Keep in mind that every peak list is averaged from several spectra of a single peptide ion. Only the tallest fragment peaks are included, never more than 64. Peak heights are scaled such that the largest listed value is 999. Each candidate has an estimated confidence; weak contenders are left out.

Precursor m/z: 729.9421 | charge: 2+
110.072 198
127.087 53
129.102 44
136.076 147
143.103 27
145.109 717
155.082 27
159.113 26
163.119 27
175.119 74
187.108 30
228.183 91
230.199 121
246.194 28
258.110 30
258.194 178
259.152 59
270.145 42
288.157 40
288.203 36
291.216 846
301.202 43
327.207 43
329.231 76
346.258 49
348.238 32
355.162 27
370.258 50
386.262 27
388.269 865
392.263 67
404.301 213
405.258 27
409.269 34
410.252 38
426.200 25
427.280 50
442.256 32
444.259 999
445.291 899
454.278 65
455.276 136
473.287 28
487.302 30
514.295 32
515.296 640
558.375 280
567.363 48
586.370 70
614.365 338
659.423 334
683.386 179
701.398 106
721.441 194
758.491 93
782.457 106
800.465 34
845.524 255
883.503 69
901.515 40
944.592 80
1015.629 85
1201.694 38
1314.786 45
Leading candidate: (+144.10)-LADAVSVTLGPK(+144.10), 0.99
Mods: an iTRAQ 4-plex tag on the N-terminus and an iTRAQ 4-plex tag on K12
Molecular formula: C60[13C]6H115N15[15N]2O19
Calculated mass: 1457.8697 Da
Backbone bonds with an ion: 11 of 11
Fragment ions: internal-GP-CO (127.087) | intact tag (145.109) | internal-GP (155.082) | internal-VS-CO (159.113) | internal-VS (187.108) | a1+ (230.199) | internal-ADA (258.110) | b1+ (258.194) | internal-SVT-H2O (270.145) | internal-SVT (288.157) | y1+ (291.216) | b2+ (329.231) | y2-H2O+ (370.258) | y2+ (388.269) | y3-H2O+ (427.280) | b3+ (444.259) | y3+ (445.291) | a4+ (487.302) | b4+ (515.296) | y4+ (558.375) | a5+ (586.370) | b5+ (614.365) | y5+ (659.423) | b6-H2O+ (683.386) | b6+ (701.398) | y6+ (758.491) | b7-H2O+ (782.457) | b7+ (800.465) | y7+ (845.524) | b8-H2O+ (883.503) | b8+ (901.515) | y8+ (944.592) | y9+ (1015.629) | y11+ (1201.694)

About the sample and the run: The sample was sourced from Plasmodium falciparum. Fragmentation: HCD.